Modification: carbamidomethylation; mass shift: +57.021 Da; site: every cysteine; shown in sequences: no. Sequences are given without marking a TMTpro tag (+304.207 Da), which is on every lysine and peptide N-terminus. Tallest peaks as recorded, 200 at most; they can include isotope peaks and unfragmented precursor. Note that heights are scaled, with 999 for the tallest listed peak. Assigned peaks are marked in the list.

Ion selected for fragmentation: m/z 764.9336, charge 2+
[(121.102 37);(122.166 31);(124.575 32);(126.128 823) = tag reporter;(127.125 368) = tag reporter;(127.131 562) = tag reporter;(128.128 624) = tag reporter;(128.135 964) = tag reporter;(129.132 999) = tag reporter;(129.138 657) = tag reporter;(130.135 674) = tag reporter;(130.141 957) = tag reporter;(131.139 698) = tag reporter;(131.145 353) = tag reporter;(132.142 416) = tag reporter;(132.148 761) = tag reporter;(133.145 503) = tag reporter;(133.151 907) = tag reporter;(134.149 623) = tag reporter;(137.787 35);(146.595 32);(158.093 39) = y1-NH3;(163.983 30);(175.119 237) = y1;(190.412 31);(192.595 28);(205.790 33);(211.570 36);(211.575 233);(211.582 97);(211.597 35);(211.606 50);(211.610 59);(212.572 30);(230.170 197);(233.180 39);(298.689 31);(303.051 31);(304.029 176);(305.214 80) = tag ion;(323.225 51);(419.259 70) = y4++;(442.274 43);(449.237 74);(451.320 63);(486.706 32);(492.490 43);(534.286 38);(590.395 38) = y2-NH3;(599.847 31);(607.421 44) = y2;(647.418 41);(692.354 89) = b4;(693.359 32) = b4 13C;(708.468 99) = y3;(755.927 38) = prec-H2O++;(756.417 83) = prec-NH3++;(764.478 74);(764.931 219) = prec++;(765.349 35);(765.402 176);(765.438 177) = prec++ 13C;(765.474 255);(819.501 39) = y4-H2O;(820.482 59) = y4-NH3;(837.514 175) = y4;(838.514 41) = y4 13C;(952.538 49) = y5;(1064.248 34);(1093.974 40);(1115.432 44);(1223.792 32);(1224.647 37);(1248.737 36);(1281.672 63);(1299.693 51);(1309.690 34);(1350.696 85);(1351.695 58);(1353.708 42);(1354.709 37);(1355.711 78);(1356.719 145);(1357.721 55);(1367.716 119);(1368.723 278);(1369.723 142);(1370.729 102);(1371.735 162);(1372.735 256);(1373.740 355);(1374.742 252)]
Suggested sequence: GSQDETKR (98%)
Share of listed intensity explained: 72%; Bonds covered: 5 of 7; Species: Rattus norvegicus; Residues the ladder does not order: G1-Q3

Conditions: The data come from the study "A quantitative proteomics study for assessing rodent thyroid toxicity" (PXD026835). The sample is from Rattus norvegicus. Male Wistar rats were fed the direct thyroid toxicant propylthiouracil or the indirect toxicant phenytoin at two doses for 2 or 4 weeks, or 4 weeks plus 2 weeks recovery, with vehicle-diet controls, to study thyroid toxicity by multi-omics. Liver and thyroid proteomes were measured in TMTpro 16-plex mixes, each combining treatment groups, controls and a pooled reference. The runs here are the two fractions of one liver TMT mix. Recorded for this sample: strain: Wistar (RjHan:WI), male; material: liver; fraction: 1. enzyme=trypsin. Instrument = Q Exactive HF; fragmentation = HCD.